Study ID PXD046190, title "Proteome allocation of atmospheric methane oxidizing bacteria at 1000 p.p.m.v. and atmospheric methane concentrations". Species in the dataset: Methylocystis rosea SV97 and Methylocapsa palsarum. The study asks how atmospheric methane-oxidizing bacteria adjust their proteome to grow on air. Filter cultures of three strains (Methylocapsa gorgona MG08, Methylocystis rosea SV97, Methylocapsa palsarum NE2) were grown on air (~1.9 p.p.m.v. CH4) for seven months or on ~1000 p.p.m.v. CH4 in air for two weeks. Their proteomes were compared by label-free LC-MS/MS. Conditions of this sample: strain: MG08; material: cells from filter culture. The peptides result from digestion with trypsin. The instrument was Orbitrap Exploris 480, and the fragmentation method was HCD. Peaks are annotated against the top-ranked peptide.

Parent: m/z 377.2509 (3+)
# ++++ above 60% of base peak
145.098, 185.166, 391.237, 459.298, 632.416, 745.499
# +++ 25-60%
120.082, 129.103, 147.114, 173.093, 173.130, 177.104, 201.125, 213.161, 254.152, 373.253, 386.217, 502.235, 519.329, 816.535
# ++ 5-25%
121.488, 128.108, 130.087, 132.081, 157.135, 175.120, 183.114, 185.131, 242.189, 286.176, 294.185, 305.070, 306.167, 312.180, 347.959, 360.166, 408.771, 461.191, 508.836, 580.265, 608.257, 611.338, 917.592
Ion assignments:
m/z 147.114: y1 +K
m/z 294.185: y2 +F
m/z 391.237: y3 +P
m/z 519.329: y4 +K
m/z 632.416: y5 +I
m/z 745.499: y6 +I
m/z 373.253: y6²⁺
m/z 816.535: y7 +A
m/z 408.771: y7²⁺
m/z 917.592: y8 +T
m/z 459.298: y8²⁺
m/z 508.836: y9²⁺ +V
m/z 213.161: b2 +IV
m/z 129.103: y1-H2O
m/z 130.087: y1-NH3
m/z 185.166: a2
m/z 145.098: int. TA-CO
m/z 157.135: int. AI-CO
m/z 173.093: int. TA
m/z 173.130: int. VT-CO
m/z 183.114: int. VT-H2O
m/z 185.131: int. AI
m/z 201.125: int. VT
m/z 242.189: int. IK
m/z 286.176: int. TAI
m/z 120.082: Imm-F
Suggested sequence: IVTAIIKPFK
ID confidence: 99%
Modified residues: none
Molecular formula: C56H96N12O12
Precursor error: +3.4 ppm
Matched intensity: 77%
Bonds covered: 9 of 9
From protein: Nitrogen regulatory protein P-II (EHO51_04630, A0A3G8MCG7)
Position in protein: 3-12
Neutral mass: 1128.731 Da